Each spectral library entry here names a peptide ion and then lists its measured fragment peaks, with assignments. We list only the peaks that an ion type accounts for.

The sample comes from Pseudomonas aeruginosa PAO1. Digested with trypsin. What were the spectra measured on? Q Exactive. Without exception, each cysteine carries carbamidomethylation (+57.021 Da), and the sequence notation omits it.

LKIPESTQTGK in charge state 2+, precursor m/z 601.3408
204.134; 3 y2
224.176; 4 b2-H2O
225.160; 3 b2-NH3
227.103; 4 int(PE)
242.185; 53 b2
337.260; 6 b3-H2O
355.268; 43 b3
424.213; 5 y8^2+
621.320; 6 y6
750.351; 6 y7
829.414; 4 y8-H2O
847.412; 100 y8
960.495; 21 y9
Certainty: 0.99

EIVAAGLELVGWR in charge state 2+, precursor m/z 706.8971
171.113; 22 int(VA)
175.119; 27 y1
185.164; 7 int(IV-CO)
213.159; 5 int(IV)
215.138; 100 a2
243.134; 72 b2
284.196; 9 int(IVA)
300.155; 20 int(GLE)
324.190; 35 b3-H2O
342.203; 11 b3
371.191; 8 int(AGLE)
395.229; 19 b4-H2O
413.239; 20 b4
418.219; 29 y3
517.289; 23 y4
541.294; 6 b6
630.371; 19 y5
759.406; 38 y6
929.514; 95 y8
1000.554; 73 y9
1071.589; 66 y10
1170.655; 37 y11
Certainty: 0.99

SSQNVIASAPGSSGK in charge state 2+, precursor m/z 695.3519
243.107; 8 int(QN)
291.167; 8 y3
378.198; 11 y4
417.171; 12 b4
499.213; 15 b5-NH3
516.247; 29 b5
532.271; 100 y6
603.306; 13 y7
690.334; 17 y8
761.376; 45 y9
874.457; 50 y10
Certainty: 0.99